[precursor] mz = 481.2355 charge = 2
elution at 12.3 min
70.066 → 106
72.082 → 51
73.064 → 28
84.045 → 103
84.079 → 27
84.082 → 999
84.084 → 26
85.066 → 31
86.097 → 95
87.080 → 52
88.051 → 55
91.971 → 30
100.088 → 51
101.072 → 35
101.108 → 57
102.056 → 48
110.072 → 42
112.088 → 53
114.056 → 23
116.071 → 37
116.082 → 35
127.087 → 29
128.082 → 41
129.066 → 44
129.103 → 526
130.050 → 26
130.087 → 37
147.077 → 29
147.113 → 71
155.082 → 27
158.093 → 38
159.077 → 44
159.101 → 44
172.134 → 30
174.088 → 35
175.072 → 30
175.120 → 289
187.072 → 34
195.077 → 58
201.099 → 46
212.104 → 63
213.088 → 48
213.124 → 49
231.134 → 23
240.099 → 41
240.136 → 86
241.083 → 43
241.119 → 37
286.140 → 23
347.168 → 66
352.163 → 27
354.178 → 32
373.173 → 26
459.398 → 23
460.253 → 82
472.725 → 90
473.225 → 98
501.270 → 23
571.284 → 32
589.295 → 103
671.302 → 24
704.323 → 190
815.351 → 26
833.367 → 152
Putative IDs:
* KEDELGDR - 99%
Modifications: none
Precursor error: +5.4 ppm
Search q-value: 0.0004
Protein match: Interleukin-18 (IL18, Q14116)
Position in protein: 176-183
Order not shown by the fragments: G6-D7
Peak labels: 84.082 immonium K-NH3; 175.120 y1+; 704.323 y6+; 833.367 y7+; 589.295 y5+; 84.045 immonium E-H2O; 473.225 p-NH3++ 13C; 86.097 immonium L/I; 472.725 p-NH3++; 240.136 b2-H2O+; 460.253 y4+; 347.168 y3+; 101.108 a1+; 112.088 immonium R-NH3; 102.056 immonium E; 158.093 y1-NH3+; 241.119 b2-NH3+; 571.284 y5-H2O+; 815.351 y7-H2O+; 373.173 b3+; 286.140 internal-LGD

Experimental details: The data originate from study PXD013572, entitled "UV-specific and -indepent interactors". The specimen is from Homo sapiens. Sample details: strain: U2OS Flp-In/T-REx; material: cells, chromatin-enriched fraction; treatment: UV-C irradiation; dose: 20 J/m2; time: 1 h after UV; medium: DMEM with 10% fetal bovine serum. The proteins had been digested by trypsin. Acquisition details: instrument Q Exactive, fragmentation HCD.